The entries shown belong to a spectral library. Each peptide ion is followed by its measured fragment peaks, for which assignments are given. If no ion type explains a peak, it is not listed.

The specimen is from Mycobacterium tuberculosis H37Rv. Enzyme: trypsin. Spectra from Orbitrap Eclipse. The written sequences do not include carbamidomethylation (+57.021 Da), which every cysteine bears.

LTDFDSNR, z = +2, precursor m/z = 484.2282
112.087(2.1) imm. R-NH3; 120.081(6.0) imm. F; 158.092(3.1) y1-NH3+; 175.119(15.7) y1+;
187.144(30.7) a2+; 189.086(6.7) internal TD-CO; 197.128(6.8) b2-H2O+; 199.072(2.1) internal TD-H2O;
215.139(12.3) b2+; 217.082(6.2) internal TD; 235.108(7.2) internal DF-CO; 263.102(3.0) internal DF;
272.135(3.6) y2-NH3+; 289.163(2.5) y2+; 312.156(6.8) b3-H2O+; 330.168(2.3) b3+;
359.168(4.6) y3-NH3+; 376.194(44.6) y3+; 378.130(2.4) internal DFD; 474.194(3.4) y4-NH3+;
491.221(27.5) y4+; 621.268(2.9) y5-NH3+; 638.289(59.0) y5+; 735.308(2.9) y6-H2O+;
736.291(6.0) y6-NH3+; 753.316(100.0) y6+; 836.352(6.8) y7-H2O+; 854.363(56.0) y7+
Est. probability: 99%